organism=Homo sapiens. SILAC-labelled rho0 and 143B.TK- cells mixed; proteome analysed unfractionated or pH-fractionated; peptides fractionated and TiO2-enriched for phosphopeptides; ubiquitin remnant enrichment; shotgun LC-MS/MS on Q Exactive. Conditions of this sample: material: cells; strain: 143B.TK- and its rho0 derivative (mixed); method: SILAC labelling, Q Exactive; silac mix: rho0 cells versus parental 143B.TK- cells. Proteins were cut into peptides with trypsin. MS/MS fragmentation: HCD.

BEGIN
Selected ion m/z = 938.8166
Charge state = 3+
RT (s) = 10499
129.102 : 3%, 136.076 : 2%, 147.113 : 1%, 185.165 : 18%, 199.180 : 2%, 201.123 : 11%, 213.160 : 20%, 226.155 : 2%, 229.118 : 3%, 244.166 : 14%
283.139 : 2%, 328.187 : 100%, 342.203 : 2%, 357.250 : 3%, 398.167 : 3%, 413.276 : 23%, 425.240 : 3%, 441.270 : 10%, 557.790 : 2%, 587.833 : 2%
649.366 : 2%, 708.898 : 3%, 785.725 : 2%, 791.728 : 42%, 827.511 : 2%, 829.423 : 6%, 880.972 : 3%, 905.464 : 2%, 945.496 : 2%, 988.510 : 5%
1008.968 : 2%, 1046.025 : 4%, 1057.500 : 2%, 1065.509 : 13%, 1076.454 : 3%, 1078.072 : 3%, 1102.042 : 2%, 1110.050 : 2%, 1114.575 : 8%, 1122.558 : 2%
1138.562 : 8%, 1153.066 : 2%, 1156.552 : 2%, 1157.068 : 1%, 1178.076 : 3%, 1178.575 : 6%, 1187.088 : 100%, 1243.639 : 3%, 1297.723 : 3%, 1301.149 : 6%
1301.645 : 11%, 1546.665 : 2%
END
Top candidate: VLDIPGQDSETVFDIQNDRNSILPK with an M+1 precursor
Certainty: 0.90
Runners-up: none in contention
PTMs: none; Elemental formula: C122H197N33O43; Calculated mass: 2812.4243 Da; Backbone bonds with an ion: 13 of 24; Species: Homo sapiens; Precursor neutral mass: 2813.428 Da (M+1 peak)
What each peak is: 328.187: b3, 1187.088: y21^2, 413.276: a4, 213.160: b2, 185.165: a2, 244.166: y2, 1301.645: y23^2+i, 201.123: int. TV, 441.270: b4, 1138.562: y20^2, 1178.575: y21-NH3^2, 829.423: y22^3, 1301.149: y23^2, 988.510: y17^2, 1046.025: y18^2, 1243.639: y22^2, 398.167: int. PGQD, 1178.076: y21-H2O^2, 1297.723: y11, 229.118: int. LD, 129.102: y1-H2O, 357.250: y3, 649.366: y11^2, 342.203: int. LDI, 827.511: y7, 226.155: y2-H2O, 1110.050: y19^2, 905.464: y24^3, 283.139: int. PGQ, 147.113: y1